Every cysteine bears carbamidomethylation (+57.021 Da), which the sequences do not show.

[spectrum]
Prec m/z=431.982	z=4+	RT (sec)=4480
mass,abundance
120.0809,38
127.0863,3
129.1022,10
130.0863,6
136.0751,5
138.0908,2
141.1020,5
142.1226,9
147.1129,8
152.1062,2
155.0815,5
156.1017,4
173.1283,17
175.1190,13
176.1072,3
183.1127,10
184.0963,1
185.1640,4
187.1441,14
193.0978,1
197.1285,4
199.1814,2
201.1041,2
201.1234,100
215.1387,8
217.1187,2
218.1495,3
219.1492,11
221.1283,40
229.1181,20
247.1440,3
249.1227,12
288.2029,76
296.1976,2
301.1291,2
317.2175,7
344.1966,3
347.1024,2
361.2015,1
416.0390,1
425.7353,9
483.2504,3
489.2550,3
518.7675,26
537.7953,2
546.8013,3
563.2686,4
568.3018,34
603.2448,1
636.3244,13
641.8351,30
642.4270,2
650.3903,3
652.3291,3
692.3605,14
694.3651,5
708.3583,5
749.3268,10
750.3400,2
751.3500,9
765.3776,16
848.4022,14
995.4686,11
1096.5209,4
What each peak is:
175.1190 y1 +R
288.2029 y2 +L
694.3651 y6
425.7353 y7(2+) +R
483.2504 y8(2+) +D
518.7675 y9(2+) +A
568.3018 y10(2+) +V
641.8351 y11(2+) +F
692.3605 y12(2+) +T
229.1181 b2 +DL
201.1234 a2
127.0863 int PG-CO
155.0815 int PG
187.1441 int IT-CO
197.1285 int IT-H2O
215.1387 int IT
219.1492 int FV-CO
221.1283 int TF-CO
247.1440 int FV
249.1227 int TF
120.0809 imm. F
ID: DLITFVADRPGHDLR (confidence 99%)
Modifications: none
Molecular formula: C76H121N23O23
Explained intensity: 68%
Species: Escherichia coli
Residues whose order the peaks leave open: D1-L2, P10-D13

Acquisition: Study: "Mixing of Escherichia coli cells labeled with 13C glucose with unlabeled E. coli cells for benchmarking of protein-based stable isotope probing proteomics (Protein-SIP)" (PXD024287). Sample from Escherichia coli. Recorded for this sample: strain: K-12; material: cell pellet; medium: M9 minimal medium with glucose. Peptides were generated by digestion with trypsin. Spectra were acquired by HCD fragmentation; the instrument was Q Exactive Plus.